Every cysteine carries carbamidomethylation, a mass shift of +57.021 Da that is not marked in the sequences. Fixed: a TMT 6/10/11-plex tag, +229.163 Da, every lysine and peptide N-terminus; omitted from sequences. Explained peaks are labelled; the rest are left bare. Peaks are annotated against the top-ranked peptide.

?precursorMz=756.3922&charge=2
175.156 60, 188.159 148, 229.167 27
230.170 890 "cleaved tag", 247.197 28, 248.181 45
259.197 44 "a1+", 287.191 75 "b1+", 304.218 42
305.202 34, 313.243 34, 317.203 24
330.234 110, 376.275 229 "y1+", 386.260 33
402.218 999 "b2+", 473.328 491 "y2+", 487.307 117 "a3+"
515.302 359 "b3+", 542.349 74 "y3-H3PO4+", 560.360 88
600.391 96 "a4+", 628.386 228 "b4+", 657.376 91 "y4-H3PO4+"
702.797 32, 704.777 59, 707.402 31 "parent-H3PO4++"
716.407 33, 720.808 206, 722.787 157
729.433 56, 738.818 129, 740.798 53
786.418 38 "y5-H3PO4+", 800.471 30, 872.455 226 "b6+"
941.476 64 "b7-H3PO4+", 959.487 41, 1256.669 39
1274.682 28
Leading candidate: GDLLEDS[+79.9663]PK (very high)
Formula: C57[13C]8H109N12[15N]2O24P
Matched intensity: 73%
From protein: Hepatoma-derived growth factor (HDGF, P51858)

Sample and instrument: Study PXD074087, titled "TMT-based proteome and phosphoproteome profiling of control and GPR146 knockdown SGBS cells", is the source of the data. The origin of the sample is Homo sapiens. Conditions of this sample: strain: SGBS; material: preadipocyte cells; extract: TiO2-enriched phosphopeptides; multiplexed conditions: control and GPR146 knockdown, 3 replicates each. The proteins were cleaved with trypsin. Instrument and fragmentation method: Orbitrap Fusion Lumos, HCD.